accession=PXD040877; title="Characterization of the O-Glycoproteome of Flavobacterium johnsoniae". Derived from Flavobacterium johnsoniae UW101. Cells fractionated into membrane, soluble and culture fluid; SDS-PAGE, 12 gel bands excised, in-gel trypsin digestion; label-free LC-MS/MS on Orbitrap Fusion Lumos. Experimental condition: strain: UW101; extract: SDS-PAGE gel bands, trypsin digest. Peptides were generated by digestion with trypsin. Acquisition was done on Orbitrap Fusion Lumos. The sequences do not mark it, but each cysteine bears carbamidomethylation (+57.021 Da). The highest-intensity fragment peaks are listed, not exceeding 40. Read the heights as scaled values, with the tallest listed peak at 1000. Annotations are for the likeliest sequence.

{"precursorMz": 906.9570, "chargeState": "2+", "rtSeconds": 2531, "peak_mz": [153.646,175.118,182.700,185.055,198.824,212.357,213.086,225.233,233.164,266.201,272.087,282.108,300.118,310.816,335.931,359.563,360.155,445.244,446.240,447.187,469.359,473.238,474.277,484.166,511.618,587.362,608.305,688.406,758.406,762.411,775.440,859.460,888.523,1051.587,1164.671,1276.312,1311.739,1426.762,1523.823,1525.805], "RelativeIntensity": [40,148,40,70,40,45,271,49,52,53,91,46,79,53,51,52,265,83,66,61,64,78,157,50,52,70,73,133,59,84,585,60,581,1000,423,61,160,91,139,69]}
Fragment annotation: y1+ = 175.118, b2-H2O+ = 185.055, internal PD = 213.086, b3-H2O+ = 272.087, internal SPD-H2O = 282.108, internal SPD = 300.118, internal PDF = 360.155, internal SPDF = 447.187, internal PDFL = 473.238, y4+ = 474.277, b5-H2O+ = 484.166, y5+ = 587.362, y6+ = 688.406, y7-NH3+ = 758.406, y13++ = 762.411, y7+ = 775.440, y8+ = 888.523, y9+ = 1051.587, y10+ = 1164.671, y11+ = 1311.739, y12+ = 1426.762, y13+ = 1523.823
Assignment: DSSPDFLYLSTIGNKR [99%]
Modified residues: none | Elemental formula: C80H125N21O27 | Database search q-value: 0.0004 | Organism: Flavobacterium johnsoniae